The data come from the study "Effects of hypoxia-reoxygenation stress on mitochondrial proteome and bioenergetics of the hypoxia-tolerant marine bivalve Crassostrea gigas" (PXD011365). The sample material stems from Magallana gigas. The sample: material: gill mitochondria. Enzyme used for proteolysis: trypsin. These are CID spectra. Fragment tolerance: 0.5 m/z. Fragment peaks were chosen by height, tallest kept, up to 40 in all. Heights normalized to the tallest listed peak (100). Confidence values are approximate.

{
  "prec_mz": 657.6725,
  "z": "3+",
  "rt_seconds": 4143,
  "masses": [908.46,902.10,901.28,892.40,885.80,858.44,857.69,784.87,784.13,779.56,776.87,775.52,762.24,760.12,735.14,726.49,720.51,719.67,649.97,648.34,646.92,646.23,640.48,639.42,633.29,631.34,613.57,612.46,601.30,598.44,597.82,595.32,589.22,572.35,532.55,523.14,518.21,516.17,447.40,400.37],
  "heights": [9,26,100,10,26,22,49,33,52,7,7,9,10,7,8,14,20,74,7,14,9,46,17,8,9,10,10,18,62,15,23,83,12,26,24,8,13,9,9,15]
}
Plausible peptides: {"GLSFENEMPQLIPDPRK": "secure"}
PTMs: none; Elemental formula: C87H139N23O27S; Theoretical neutral mass: 1969.9931 Da; Precursor mass error: +1.3 ppm; Matched intensity: 52%; Bond coverage: 9 of 16; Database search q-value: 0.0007; Protein: Fibropellin-1 (A0A8W8JHD7); Position in protein: 2637-2653; Measured neutral mass: 1969.996 Da; Residues whose order the peaks leave open: G1-L2, P9-I12, P13-D14, P15-K17
Fragment annotation:
y3: 400.37
y9++: 532.55
y14+++: 572.35
y10++: 597.82
y15+++: 601.30
y5: 612.46
y5 13C: 613.57
b6-NH3: 631.34
b6: 648.34
y12++: 719.67
y13++: 784.13
y14++: 857.69
y15++: 901.28
b8: 908.46